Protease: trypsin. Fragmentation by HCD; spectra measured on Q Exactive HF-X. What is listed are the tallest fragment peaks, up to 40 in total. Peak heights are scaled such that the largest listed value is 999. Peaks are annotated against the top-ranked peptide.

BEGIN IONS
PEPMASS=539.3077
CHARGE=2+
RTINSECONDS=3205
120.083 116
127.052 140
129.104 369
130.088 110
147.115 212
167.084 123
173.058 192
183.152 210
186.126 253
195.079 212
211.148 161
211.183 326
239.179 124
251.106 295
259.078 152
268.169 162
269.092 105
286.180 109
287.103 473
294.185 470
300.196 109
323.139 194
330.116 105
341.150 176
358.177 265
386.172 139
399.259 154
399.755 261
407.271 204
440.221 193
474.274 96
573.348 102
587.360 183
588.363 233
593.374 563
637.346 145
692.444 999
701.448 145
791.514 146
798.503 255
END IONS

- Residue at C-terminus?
  Lysine, i.e. K.

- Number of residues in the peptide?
  The peptide has 10 residues.

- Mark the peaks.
  y1 +K 147.115
y2 +F 294.185
y3 +I 407.271
y5 +SV 593.374
y6 +V 692.444
y7 +V 791.514
b2 +GD 173.058
b3 +N 287.103
b4 +V 386.172
y1-H2O 129.104
y1-NH3 130.088
b3-H2O 269.092
a4 358.177
VVS-H2O internal 268.169
VVS internal 286.180
SVI internal 300.196
Imm-F 120.083

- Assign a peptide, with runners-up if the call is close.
  GDNVVSVIFK (99%)

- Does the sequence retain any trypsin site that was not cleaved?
  No site was missed.

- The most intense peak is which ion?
  m/z 692.444: y6, the last 6 residues (VSVIFK), charge 1+.

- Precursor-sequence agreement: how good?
  By calculation the m/z is 539.3006, which means an error of +13.2 ppm.